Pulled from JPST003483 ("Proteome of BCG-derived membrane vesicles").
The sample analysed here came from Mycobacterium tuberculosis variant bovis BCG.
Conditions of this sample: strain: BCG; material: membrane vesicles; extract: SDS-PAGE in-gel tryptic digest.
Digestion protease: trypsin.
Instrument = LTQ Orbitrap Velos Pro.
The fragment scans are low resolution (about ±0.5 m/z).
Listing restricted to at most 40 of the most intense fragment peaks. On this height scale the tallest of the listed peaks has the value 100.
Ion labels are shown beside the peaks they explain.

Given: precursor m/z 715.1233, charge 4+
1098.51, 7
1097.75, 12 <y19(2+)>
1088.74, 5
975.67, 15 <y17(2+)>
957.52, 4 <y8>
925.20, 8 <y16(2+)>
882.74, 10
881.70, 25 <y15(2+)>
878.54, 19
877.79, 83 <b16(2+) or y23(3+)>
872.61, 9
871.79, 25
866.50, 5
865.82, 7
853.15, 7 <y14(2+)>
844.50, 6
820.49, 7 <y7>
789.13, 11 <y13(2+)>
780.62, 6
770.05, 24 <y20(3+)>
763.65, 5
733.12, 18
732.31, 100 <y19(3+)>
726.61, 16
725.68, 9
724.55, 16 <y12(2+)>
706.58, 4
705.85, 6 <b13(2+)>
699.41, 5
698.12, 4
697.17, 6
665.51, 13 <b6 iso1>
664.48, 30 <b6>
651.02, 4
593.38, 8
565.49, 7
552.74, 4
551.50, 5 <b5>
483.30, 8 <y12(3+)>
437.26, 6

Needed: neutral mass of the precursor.
Mass (neutral) 2856.464 Da, computed as (m/z − 1.00728) × 4.

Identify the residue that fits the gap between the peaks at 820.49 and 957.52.
The interval measures 137.03 and matches histidine (H), residue mass 137.06.

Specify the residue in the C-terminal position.
The residue is arginine (R).

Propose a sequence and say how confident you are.
VKPLLIPM[+15.9949]TSGQEPFVFHGQFTPDR
Posterior probability: 99%
Lower-ranked matches: none

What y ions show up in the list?
y7, y8, y12, y13, y14, y15, y16, y17, y19 and y20.